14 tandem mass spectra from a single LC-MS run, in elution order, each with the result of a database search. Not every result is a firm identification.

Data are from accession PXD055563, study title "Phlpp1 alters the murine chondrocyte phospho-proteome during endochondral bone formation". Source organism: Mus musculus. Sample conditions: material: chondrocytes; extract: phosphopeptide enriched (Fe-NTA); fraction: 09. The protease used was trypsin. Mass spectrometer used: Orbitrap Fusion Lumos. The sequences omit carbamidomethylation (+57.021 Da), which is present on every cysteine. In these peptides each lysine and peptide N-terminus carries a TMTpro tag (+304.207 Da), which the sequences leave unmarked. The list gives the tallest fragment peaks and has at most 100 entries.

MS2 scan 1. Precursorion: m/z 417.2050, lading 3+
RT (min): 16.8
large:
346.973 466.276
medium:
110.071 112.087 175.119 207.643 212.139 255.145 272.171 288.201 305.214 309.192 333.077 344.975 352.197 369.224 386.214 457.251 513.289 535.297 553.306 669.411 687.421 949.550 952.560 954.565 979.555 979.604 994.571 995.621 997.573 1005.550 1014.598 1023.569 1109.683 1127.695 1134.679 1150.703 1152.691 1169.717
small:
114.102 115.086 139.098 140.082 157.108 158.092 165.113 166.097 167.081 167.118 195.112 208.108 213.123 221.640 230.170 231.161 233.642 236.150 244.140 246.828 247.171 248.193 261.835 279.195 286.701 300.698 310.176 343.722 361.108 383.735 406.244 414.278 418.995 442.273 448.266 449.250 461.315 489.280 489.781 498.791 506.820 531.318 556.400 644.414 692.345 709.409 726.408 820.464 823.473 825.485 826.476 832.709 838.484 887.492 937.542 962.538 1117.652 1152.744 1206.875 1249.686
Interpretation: HSS(ph)PAGGPR
Estimated probability: 55%
Could also be: HS(ph)SPAGGPR (prob. 35%)
The peaks do not settle the modification site.
Ion assignments, taking the likeliest candidate: 175.119 [y1]; 112.087 [imm. R-NH3]; 255.145 [y2-NH3]; 110.071 [imm. H]; 457.251 [y5]; 272.171 [y2]; 386.214 [y4]; 305.214 [cleaved tag]; 442.273 [b1]; 158.092 [y1-NH3]; 221.640 [b1^2]; 157.108 [y1-H2O]; 414.278 [a1]

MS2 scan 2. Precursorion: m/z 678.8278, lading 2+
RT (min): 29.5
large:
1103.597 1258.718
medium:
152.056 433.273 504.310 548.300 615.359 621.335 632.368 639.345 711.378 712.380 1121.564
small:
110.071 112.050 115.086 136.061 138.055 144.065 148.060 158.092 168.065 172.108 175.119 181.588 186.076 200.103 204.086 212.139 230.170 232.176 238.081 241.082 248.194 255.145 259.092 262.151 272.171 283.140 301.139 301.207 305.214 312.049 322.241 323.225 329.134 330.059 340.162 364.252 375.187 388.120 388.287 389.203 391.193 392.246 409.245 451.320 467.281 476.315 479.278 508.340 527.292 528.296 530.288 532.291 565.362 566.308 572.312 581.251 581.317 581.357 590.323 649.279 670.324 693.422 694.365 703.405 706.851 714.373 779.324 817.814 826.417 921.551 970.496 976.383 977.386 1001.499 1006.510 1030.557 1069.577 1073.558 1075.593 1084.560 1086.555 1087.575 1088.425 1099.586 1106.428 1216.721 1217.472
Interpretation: SSS(ph)PSPASPR
Estimated probability: 85%
Could also be: other (prob. 15%)
Explained intensity: 10%
Ion assignments: 711.378 [y7]; 548.300 [b3-H3PO4]; 175.119 [y1]; 305.214 [cleaved tag]; 272.171 [y2]; 255.145 [y2-NH3]; 1084.560 [b9-H3PO4]; 527.292 [y5]; 479.278 [b2]; 392.246 [b1]; 364.252 [a1]; 158.092 [y1-NH3]

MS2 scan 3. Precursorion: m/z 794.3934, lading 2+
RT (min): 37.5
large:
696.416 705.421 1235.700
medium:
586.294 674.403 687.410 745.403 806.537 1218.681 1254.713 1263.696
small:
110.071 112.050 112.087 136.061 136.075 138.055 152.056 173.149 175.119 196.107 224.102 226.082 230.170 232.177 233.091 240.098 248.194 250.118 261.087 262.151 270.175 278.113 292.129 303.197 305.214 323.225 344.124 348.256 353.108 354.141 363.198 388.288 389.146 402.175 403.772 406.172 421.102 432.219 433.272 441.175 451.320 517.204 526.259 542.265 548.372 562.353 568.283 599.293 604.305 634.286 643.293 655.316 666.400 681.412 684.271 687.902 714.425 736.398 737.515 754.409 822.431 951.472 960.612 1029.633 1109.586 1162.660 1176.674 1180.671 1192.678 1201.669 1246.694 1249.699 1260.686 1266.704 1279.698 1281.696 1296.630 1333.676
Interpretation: KS(ph)PGS(ph)TSR
Estimated probability: 95%
Explained intensity: 17%
Ion assignments: 586.294 [y6-H3PO4]; 806.537 [b2-H3PO4]; 745.403 [prec-H3PO4^2]; 175.119 [y1]; 305.214 [cleaved tag]; 737.515 [b1]; 363.198 [y3]; 432.219 [y4-H3PO4]; 262.151 [y2]; 684.271 [y6]; 112.087 [imm. R-NH3]; 960.612 [b4-H3PO4]

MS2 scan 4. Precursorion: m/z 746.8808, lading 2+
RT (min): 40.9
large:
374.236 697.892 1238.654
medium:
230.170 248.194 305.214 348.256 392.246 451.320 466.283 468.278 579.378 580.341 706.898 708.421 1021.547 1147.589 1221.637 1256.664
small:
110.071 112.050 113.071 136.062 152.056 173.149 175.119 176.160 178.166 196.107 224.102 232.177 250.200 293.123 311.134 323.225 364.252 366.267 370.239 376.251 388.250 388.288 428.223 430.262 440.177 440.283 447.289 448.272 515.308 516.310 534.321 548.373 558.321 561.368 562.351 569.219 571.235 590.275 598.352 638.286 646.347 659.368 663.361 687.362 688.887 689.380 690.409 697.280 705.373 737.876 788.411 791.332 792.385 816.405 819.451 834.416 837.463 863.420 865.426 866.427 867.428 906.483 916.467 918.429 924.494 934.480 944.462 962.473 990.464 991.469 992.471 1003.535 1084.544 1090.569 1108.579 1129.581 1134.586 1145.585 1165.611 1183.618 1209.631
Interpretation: S(ph)PSEEQK
Estimated probability: 99%
Explained intensity: 27%
Ion assignments: 697.892 [prec-H3PO4^2]; 305.214 [cleaved tag]; 1021.547 [y6]; 451.320 [y1]; 708.421 [y3]; 579.378 [y2]; 816.405 [b5-H3PO4]; 924.494 [y5]; 944.462 [b6-H3PO4]; 837.463 [y4]; 1003.535 [y6-H2O]; 690.409 [y3-H2O]; 562.351 [y2-NH3]; 687.362 [b4-H3PO4]; 558.321 [b3-H3PO4]; 571.235 [PSEEQ internal]; 906.483 [y5-H2O]; 561.368 [y2-H2O]; 819.451 [y4-H2O]; 638.286 [b3-H2O]; 737.876 [prec-H2O^2]

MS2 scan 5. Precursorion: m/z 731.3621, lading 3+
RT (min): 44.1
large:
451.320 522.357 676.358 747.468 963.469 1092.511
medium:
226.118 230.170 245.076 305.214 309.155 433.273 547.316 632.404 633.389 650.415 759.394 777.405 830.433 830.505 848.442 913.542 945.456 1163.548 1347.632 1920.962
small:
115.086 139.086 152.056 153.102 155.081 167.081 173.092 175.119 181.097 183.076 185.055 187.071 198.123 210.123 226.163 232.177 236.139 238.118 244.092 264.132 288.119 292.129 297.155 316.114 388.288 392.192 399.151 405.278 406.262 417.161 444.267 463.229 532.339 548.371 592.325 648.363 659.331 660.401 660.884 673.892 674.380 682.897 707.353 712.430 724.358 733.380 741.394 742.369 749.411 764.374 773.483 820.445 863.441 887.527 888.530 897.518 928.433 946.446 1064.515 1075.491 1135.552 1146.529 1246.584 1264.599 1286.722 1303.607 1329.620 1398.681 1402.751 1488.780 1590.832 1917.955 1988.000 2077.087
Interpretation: QNETADEATT(ph)PQAK
Estimated probability: 98%
Explained intensity: 75%
Ion assignments: 522.357 [y2]; 747.468 [y4]; 963.469 [b6]; 451.320 [y1]; 676.358 [b3]; 1092.511 [b7]; 777.405 [b4]; 830.505 [y5-H3PO4]; 650.415 [y3]; 1163.548 [b8]; 433.273 [b1]; 848.442 [b5]; 759.394 [b4-H2O]; 633.389 [y3-NH3]; 547.316 [b2]; 226.118 [PQ internal]; 305.214 [cleaved tag]; 632.404 [y3-H2O]; 830.433 [b5-H2O]; 245.076 [DE internal]; 945.456 [b6-H2O]; 1347.632 [b10-H3PO4]; 288.119 [TAD internal]; 1064.515 [a7]; 648.363 [a3]; 198.123 [PQ-CO internal]; 316.114 [ADE internal]; 1246.584 [b9-H2O]; 749.411 [a4]; 1135.552 [a8]; 946.446 [b6-NH3]; 297.155 [PQA internal]; 405.278 [a1]; 820.445 [a5]; 1146.529 [b8-NH3]; 187.071 [AD internal]; 1075.491 [b7-NH3]; 1264.599 [b9]; 173.092 [TA internal]; 659.331 [b3-NH3]; 155.081 [TA-H2O internal]; 417.161 [ETAD internal]; 244.092 [NE internal]; 226.163 [y1^2]

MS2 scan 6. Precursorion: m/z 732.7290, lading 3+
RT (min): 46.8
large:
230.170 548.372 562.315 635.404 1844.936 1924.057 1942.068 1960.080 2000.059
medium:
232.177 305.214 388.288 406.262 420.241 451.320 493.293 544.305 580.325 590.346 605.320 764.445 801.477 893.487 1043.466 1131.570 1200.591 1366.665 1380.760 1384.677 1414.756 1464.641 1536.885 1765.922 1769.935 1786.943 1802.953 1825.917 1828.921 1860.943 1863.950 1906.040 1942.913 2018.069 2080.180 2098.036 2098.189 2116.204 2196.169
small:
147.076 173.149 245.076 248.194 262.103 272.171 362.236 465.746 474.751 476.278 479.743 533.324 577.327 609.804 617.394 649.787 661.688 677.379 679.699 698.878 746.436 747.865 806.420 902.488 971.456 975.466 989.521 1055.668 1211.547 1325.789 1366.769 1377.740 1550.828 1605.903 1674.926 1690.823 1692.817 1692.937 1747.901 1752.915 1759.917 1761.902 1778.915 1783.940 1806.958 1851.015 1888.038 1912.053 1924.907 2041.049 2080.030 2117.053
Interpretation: TSS(ph)PNKEESPK
Estimated probability: 98%
Explained intensity: 22%
Ion assignments: 635.404 [y3]; 548.372 [y2]; 562.315 [b3-H3PO4]; 1536.885 [y8]; 305.214 [cleaved tag]; 451.320 [y1]; 406.262 [b1]; 764.445 [y4]; 2196.169 [prec]; 893.487 [y5]; 493.293 [b2]; 617.394 [y3-H2O]; 1605.903 [y9-H3PO4]; 1325.789 [y6]; 1550.828 [b9-H3PO4]; 1692.937 [y10-H3PO4]; 746.436 [y4-H2O]

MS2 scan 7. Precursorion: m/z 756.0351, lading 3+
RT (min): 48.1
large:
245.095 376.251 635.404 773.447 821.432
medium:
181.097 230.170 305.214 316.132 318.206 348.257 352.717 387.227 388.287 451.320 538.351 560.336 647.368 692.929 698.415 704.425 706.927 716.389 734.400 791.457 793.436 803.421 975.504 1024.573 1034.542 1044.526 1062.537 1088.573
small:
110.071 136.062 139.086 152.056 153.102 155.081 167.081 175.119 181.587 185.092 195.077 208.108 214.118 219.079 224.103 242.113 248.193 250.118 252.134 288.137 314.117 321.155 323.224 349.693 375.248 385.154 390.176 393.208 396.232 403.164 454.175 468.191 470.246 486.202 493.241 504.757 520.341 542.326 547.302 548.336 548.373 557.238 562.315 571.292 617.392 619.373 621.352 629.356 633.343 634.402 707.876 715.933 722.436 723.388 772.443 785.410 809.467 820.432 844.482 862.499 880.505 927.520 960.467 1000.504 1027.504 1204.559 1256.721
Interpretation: APSSSSPGSPM(ox)ASS(ph)PSK
Estimated probability: 85%
Could also be: APSSSSPGSPM(ox)AS(ph)SPSK (prob. 10%)
The peaks do not settle the modification site.
Explained intensity: 62%
Ion assignments, taking the likeliest candidate: 635.404 [y3]; 376.251 [b1]; 821.432 [b6]; 245.095 [PM(ox) internal]; 451.320 [y1]; 1062.537 [b9]; 803.421 [b6-H2O]; 734.400 [b5]; 538.351 [y2]; 704.425 [y4-H3PO4]; 793.436 [a6]; 305.214 [cleaved tag]; 316.132 [PM(ox)A internal]; 1034.542 [a9]; 352.717 [y4-H3PO4^2]; 647.368 [b4]; 791.457 [y5-H3PO4]; 975.504 [b8]; 560.336 [b3]; 348.257 [a1]; 1044.526 [b9-H2O]; 716.389 [b5-H2O]; 318.206 [y3^2]; 242.113 [SPG internal]; 167.081 [PS-H2O internal]; 403.164 [SPM(ox)A internal]; 486.202 [PGSPM(ox) internal]; 155.081 [PG internal]; 396.232 [y5-H3PO4^2]; 224.103 [SPG-H2O internal]; 1204.559 [y8]; 629.356 [b4-H2O]; 185.092 [PS internal]; 219.079 [M(ox)A internal]; 619.373 [a4]; 557.238 [PGSPM(ox)A internal]; 542.326 [b3-H2O]; 960.467 [y6]; 862.499 [y6-H3PO4]; 520.341 [y2-H2O]; 617.392 [y3-H2O]

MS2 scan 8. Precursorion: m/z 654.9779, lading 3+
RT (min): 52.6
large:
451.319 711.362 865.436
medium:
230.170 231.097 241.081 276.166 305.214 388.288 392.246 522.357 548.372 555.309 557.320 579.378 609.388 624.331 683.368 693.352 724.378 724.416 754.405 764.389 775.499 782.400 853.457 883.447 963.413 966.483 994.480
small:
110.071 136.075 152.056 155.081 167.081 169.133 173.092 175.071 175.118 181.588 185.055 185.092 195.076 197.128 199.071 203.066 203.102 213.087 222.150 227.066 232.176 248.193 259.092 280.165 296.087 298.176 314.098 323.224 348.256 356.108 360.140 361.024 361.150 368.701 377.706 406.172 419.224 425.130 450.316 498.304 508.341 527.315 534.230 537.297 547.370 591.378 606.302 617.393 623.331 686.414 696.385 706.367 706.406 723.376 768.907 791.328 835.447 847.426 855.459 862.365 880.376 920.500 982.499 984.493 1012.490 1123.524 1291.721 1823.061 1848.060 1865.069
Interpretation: SYS(ph)SATEEDSAK
Estimated probability: 90%
Could also be: SYSS(ph)ATEEDSAK (prob. 10%)
The peaks do not settle the modification site.
Explained intensity: 49%
Ion assignments, taking the likeliest candidate: 451.319 [y1]; 711.362 [b4-H3PO4]; 522.357 [y2]; 782.400 [b5-H3PO4]; 609.388 [y3]; 883.447 [b6-H3PO4]; 724.416 [y4]; 392.246 [b1]; 305.214 [cleaved tag]; 853.457 [y5]; 624.331 [b3-H3PO4]; 231.097 [TE internal]; 241.081 [EE-H2O internal]; 963.413 [b6-H2O]; 555.309 [b2]; 1012.490 [b7-H3PO4]; 835.447 [y5-H2O]; 203.102 [TE-CO internal]; 880.376 [b5]; 213.087 [TE-H2O internal]; 259.092 [EE internal]; 203.066 [DS internal]; 173.092 [AT internal]; 591.378 [y3-H2O]; 706.406 [y4-H2O]; 136.075 [imm. Y]; 155.081 [AT-H2O internal]; 791.328 [b4-H2O]; 360.140 [TEE internal]; 175.071 [DS-CO internal]; 862.365 [b5-H2O]; 982.499 [y6]; 537.297 [b2-H2O]; 185.055 [DS-H2O internal]; 527.315 [a2]

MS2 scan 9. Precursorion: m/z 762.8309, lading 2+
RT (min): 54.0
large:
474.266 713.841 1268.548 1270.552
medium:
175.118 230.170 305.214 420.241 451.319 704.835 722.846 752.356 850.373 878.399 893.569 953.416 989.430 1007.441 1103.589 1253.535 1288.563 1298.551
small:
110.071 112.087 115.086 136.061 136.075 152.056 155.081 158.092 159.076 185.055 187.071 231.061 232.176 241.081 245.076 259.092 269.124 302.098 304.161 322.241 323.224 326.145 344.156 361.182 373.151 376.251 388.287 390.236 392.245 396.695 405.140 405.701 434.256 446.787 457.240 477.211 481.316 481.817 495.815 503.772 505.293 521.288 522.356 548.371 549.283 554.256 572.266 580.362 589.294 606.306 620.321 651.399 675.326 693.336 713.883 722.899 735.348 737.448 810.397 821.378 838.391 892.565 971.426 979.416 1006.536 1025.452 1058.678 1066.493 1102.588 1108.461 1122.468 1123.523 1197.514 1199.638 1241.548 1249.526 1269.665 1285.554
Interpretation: DEGS(ph)YDLGER
Estimated probability: 99%
Explained intensity: 39%
Ion assignments: 474.266 [y4]; 713.841 [prec-H3PO4^2]; 1007.441 [y9-H3PO4]; 953.416 [b6-H3PO4]; 175.118 [y1]; 305.214 [cleaved tag]; 878.399 [y8-H3PO4]; 420.241 [b1]; 752.356 [y6]; 361.182 [y3]; 675.326 [b4-H3PO4]; 457.240 [y4-NH3]; 344.156 [y3-NH3]; 158.092 [y1-NH3]; 549.283 [b2]; 606.306 [b3]; 821.378 [y7-H3PO4]; 589.294 [y5]; 1123.523 [b8-H3PO4]; 1066.493 [b7-H3PO4]; 136.075 [imm. Y]; 521.288 [a2]; 838.391 [b5-H3PO4]; 392.245 [a1]; 304.161 [y2]; 572.266 [y5-NH3]; 112.087 [imm. R-NH3]

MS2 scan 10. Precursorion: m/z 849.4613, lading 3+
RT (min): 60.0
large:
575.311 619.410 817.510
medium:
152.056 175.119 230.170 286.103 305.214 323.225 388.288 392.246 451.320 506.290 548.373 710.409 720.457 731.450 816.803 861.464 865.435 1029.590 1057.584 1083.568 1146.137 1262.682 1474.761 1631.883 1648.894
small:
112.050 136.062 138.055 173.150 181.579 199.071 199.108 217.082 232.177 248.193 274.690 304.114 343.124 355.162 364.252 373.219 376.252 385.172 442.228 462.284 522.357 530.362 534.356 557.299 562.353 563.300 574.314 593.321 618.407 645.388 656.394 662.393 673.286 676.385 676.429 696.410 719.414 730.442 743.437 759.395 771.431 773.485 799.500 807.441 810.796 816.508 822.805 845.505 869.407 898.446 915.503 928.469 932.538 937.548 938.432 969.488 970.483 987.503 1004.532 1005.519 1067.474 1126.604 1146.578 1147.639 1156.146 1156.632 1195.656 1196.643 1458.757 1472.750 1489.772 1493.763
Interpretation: SNS(ph)PVSEKPDPTPAK
Estimated probability: 99%
Explained intensity: 54%
Ion assignments: 619.410 [y3]; 817.510 [y5]; 575.311 [b3-H3PO4]; 451.320 [y1]; 1631.883 [b10-H3PO4]; 305.214 [cleaved tag]; 1029.590 [y7]; 710.409 [b8-H3PO4^2]; 865.435 [b10^2]; 506.290 [b2]; 720.457 [y4]; 392.246 [b1]; 816.803 [prec-H3PO4^3]; 731.450 [y8^2]; 845.505 [PVSEK internal]; 522.357 [y2]; 987.503 [b7-H3PO4]; 937.548 [y12^2]; 759.395 [b8^2]; 799.500 [y5-H2O]; 869.407 [b5]; 771.431 [b5-H3PO4]; 938.432 [b6-H2O]; 217.082 [SE internal]; 645.388 [KPD internal]; 1067.474 [b7-H2O]; 562.353 [EK internal]; 199.108 [PT internal]; 199.071 [SE-H2O internal]; 530.362 [KP internal]; 534.356 [EK-CO internal]; 932.538 [y6]; 673.286 [b3]; 364.252 [a1]; 915.503 [y6-NH3]

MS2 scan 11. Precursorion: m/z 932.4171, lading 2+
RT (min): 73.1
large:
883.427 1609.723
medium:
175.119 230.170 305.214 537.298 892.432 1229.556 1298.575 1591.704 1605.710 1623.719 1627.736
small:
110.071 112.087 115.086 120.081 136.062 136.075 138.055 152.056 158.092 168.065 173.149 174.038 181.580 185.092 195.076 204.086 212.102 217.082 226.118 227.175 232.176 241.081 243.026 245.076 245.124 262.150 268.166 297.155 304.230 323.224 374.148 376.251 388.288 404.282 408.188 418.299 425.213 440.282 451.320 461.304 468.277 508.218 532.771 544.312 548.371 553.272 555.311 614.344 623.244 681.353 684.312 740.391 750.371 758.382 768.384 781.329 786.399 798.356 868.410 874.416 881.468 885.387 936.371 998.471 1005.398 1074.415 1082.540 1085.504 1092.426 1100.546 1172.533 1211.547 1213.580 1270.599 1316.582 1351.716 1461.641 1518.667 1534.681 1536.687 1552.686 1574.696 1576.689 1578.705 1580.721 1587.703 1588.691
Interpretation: YS(ph)GSSLSNMGAYSR
Estimated probability: 95%
Explained intensity: 33%
Ion assignments: 883.427 [prec-H3PO4^2]; 175.119 [y1]; 1229.556 [y12]; 305.214 [cleaved tag]; 1298.575 [y13-H3PO4]; 537.298 [b2-H3PO4]; 885.387 [y8]; 468.277 [b1]; 440.282 [a1]; 136.075 [imm. Y]; 553.272 [y5]; 684.312 [y6]; 1085.504 [y10]; 425.213 [y3]; 1172.533 [y11]; 408.188 [y3-NH3]; 998.471 [y9]; 798.356 [y7]; 768.384 [b5-H3PO4]; 1082.540 [b8-H3PO4]; 262.150 [y2]; 245.124 [y2-NH3]; 1211.547 [y12-H2O]; 781.329 [y7-NH3]; 881.468 [b6-H3PO4]; 158.092 [y1-NH3]; 112.087 [imm. R-NH3]; 1270.599 [b10-H3PO4]; 681.353 [b4-H3PO4]; 374.148 [NMGA internal]; 1213.580 [b9-H3PO4]

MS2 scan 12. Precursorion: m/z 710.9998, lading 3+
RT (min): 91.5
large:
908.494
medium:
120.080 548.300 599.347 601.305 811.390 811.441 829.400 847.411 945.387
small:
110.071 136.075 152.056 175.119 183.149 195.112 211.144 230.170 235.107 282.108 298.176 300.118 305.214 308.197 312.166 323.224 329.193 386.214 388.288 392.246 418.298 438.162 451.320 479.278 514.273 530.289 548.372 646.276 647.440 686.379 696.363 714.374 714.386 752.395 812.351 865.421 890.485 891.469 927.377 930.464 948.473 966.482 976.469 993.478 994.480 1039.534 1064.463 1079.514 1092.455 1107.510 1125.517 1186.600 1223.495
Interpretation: SSS(ph)PSDFMPPLSQGPGR
Estimated probability: 98%
Explained intensity: 73%
Ion assignments: 908.494 [y9]; 811.441 [y8]; 945.387 [b6]; 120.080 [imm. F]; 548.300 [b3-H3PO4]; 601.305 [y6]; 847.411 [b6-H3PO4]; 392.246 [b1]; 714.386 [y7]; 891.469 [y9-NH3]; 1039.534 [y10]; 386.214 [y4]; 1092.455 [b7]; 305.214 [cleaved tag]; 812.351 [b5-H2O]; 183.149 [PL-CO internal]; 927.377 [b6-H2O]; 211.144 [PL internal]; 994.480 [b7-H3PO4]; 1186.600 [y11]; 514.273 [y5]; 890.485 [y9-H2O]; 308.197 [PPL internal]; 175.119 [y1]; 312.166 [y3-NH3]; 1064.463 [a7]; 329.193 [y3]; 1125.517 [b8-H3PO4]; 1223.495 [b8]; 300.118 [PSD internal]; 282.108 [PSD-H2O internal]; 195.112 [PP internal]; 646.276 [b3]; 298.176 [PLS internal]; 479.278 [b2]

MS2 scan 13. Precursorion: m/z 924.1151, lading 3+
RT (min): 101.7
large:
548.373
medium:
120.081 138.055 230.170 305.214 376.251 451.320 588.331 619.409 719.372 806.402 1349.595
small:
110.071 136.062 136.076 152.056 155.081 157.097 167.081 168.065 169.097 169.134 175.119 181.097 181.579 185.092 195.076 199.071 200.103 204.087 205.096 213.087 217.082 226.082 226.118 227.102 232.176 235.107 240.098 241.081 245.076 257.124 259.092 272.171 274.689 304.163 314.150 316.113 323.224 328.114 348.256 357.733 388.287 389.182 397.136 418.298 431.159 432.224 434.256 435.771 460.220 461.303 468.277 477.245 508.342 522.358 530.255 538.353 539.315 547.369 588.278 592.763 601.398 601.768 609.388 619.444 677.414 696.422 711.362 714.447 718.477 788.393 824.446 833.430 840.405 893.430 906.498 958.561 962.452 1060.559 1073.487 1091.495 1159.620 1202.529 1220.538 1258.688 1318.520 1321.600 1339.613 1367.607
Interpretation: APDMSSS(ph)EEFPSFGAQVAPK
Estimated probability: 90%
Could also be: APDMSS(ph)SEEFPSFGAQVAPK (prob. 5%)
The peaks do not settle the modification site.
Explained intensity: 58%
Ion assignments, taking the likeliest candidate: 548.373 [y2]; 451.320 [y1]; 619.409 [y3]; 376.251 [b1]; 588.331 [b3]; 120.081 [imm. F]; 305.214 [cleaved tag]; 719.372 [b4]; 806.402 [b5]; 1367.607 [b10-H3PO4]; 588.278 [PSFGAQ internal]; 718.477 [y4]; 167.081 [PS-H2O internal]; 185.092 [PS internal]; 1318.520 [b9]; 241.081 [EE-H2O internal]; 1220.538 [b9-H3PO4]; 348.256 [a1]; 157.097 [PS-CO internal]; 257.124 [GAQ internal]; 893.430 [b6]; 962.452 [b7-H3PO4]; 213.087 [PD internal]; 389.182 [PSFG internal]; 274.689 [y2^2]; 200.103 [AQ internal]; 788.393 [b5-H2O]; 259.092 [EE internal]; 601.398 [y3-H2O]; 431.159 [PDMS internal]; 169.097 [AP internal]; 1091.495 [b8-H3PO4]; 460.220 [PSFGA internal]; 235.107 [SF internal]; 205.096 [FG internal]

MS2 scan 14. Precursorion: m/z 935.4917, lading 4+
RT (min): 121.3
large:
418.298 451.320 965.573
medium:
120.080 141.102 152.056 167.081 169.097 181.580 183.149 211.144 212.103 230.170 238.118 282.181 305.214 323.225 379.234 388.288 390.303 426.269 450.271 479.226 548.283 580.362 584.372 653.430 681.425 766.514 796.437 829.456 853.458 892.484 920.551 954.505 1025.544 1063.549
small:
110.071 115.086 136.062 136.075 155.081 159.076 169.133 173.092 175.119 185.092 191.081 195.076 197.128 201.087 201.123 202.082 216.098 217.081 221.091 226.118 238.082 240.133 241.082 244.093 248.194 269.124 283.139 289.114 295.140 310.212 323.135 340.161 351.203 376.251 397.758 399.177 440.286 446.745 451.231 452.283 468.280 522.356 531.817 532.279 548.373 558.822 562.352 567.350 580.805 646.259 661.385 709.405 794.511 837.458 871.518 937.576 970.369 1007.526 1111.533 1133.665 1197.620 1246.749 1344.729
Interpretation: LPS(ph)PLGNPALPLVSAVSNSSQGATAATGSEEK
Estimated probability: 90%
Explained intensity: 62%
Ion assignments: 418.298 [b1]; 965.573 [b7-H3PO4]; 451.320 [y1]; 584.372 [b3-H3PO4]; 1063.549 [b7]; 211.144 [PL internal]; 580.362 [y2]; 681.425 [b4-H3PO4]; 183.149 [PL-CO internal]; 305.214 [cleaved tag]; 954.505 [y6]; 853.458 [y5]; 169.097 [PA internal]; 390.303 [a1]; 379.234 [PALP internal]; 892.484 [b5]; 212.103 [NP internal]; 796.437 [y4]; 141.102 [PA-CO internal]; 1025.544 [y7]; 282.181 [PAL internal]; 310.212 [PLV internal]; 709.405 [y3]; 468.280 [PLVSA internal]; 646.259 [PS(ph)PLGN internal]; 1133.665 [b9-H3PO4]; 269.124 [GNP internal]; 283.139 [NPA internal]; 340.161 [GNPA internal]; 794.511 [b5-H3PO4]; 1246.749 [b10-H3PO4]; 159.076 [SA internal]; 155.081 [AT-H2O internal]; 567.350 [PLVSAV internal]; 1007.526 [y7-H2O]; 173.092 [AT internal]; 1344.729 [b10]; 289.114 [SNS internal]; 562.352 [y2-H2O]; 202.082 [SN internal]; 217.081 [SE internal]; 1197.620 [y9]; 216.098 [SQ internal]